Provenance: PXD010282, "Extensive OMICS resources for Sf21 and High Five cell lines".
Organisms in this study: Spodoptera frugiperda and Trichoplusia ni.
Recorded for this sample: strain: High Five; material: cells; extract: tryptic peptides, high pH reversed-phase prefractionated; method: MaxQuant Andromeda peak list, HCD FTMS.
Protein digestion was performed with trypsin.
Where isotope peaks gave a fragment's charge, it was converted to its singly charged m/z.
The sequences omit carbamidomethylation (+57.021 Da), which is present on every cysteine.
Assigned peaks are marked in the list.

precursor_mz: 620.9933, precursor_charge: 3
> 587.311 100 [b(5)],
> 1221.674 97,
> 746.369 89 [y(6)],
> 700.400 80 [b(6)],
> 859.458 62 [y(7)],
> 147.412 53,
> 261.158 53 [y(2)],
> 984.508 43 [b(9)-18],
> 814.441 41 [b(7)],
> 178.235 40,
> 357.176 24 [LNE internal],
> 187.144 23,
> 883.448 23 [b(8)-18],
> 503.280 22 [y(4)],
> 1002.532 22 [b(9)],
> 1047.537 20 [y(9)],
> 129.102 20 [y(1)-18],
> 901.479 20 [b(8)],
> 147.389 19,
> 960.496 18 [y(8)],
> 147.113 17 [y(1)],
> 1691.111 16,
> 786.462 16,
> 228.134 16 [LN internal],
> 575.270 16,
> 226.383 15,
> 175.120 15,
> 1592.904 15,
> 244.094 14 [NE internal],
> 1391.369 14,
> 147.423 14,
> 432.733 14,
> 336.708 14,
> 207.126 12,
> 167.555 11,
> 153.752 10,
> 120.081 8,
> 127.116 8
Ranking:
1. TRIDTLNSTLNELENK, very high
Modified residues: none; Monoisotopic mass: 1859.9589 Da; Precursor mass error: -0.4 ppm; Bonds covered: 9 of 15; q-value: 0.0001; Protein match: Lamin-C-like (LOC113501742, A0A7E5WDM1); Stretches of unproven order: T1-T5, N11-E12, L13-E14